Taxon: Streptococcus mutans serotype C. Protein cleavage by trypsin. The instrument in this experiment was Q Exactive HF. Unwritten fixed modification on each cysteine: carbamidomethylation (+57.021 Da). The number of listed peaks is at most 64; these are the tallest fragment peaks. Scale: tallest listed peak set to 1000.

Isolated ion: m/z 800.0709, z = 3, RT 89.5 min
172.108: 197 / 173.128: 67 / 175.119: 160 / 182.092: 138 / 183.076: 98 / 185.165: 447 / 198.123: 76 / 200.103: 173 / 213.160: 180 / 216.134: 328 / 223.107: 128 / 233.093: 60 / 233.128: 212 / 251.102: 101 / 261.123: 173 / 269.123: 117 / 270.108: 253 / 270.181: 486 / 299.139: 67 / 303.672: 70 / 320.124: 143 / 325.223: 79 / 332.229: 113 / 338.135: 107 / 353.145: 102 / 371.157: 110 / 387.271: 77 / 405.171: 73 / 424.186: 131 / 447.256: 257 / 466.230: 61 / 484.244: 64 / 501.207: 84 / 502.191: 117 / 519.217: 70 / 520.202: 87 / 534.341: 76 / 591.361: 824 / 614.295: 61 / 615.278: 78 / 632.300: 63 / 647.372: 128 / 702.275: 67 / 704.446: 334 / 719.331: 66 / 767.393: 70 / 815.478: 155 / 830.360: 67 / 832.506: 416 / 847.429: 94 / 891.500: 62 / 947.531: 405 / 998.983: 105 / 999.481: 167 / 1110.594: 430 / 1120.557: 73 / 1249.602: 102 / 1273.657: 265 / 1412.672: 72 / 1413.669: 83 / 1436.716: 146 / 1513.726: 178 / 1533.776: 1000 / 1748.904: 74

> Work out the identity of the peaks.
172.11 a2, 175.12 y1, 182.09 b2-H2O, 183.08 b2-NH3, 185.17 int(LV-CO), 198.12 int(SK-H2O), 200.10 b2, 213.16 int(LV), 216.13 int(SK), 223.11 int(SY-CO), 233.09 int(SY-H2O), 233.13 int(PY-CO), 251.10 int(SY), 261.12 int(PY), 269.12 b3-H2O, 270.11 b3-NH3, 320.12 int(SYS-H2O), 338.14 int(SYS), 387.27 y3, 424.19 int(PYY), 519.22 b5-H2O, 520.20 b5-NH3, 534.34 y4, 591.36 y5, 632.30 b6-H2O, 702.28 int(PYYYD), 704.45 y6, 719.33 b7-H2O, 767.39 y12++, 815.48 y7-NH3, 832.51 y7, 847.43 b8-H2O, 947.53 y8, 1110.59 y9, 1273.66 y10, 1436.72 y11, 1533.78 y12, 1748.90 y14

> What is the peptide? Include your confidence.
  QASYSISKPYYYDQIGFLVR | confident, 99%

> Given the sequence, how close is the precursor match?
The computed m/z is 800.0741; the error is therefore -4.0 ppm.

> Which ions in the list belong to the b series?
b2.

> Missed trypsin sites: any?
Missed cleavages: none.

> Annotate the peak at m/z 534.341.
Assignment for m/z 534.341: y4, i.e. the last 4 residues (FLVR), charge 1+.